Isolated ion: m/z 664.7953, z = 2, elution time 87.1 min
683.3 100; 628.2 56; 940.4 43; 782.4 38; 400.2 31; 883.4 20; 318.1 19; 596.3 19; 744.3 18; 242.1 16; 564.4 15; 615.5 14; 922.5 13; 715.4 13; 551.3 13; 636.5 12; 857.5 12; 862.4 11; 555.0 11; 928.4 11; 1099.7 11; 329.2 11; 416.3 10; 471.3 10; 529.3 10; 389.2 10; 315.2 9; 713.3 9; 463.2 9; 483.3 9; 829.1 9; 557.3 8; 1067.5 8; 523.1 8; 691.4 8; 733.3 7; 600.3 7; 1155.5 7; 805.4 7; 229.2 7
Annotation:
mz,ion
318.1,b_3
389.2,b_4
529.3,b_6-H2O
596.3,y_4
683.3,y_5
715.4,b_8-H2O
733.3,b_8
782.4,y_6
883.4,y_7
922.5,y_8-H2O
940.4,y_8
Leading candidate: AMDAGTVSNC[Carbamidomethyl]FR [near certain]
PTMs: carbamidomethylation on C10; Molecular formula: C53H85N17O19S2; Calculated monoisotopic mass: 1327.5649 Da; Explained intensity: 44%; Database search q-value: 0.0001; Observed mass: 1327.576 Da

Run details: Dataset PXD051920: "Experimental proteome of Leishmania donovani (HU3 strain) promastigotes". Organism of origin: Leishmania donovani. Proteins were subjected to digestion with trypsin. Run on LTQ Orbitrap Velos. Fragment m/z values are accurate only to about 0.5.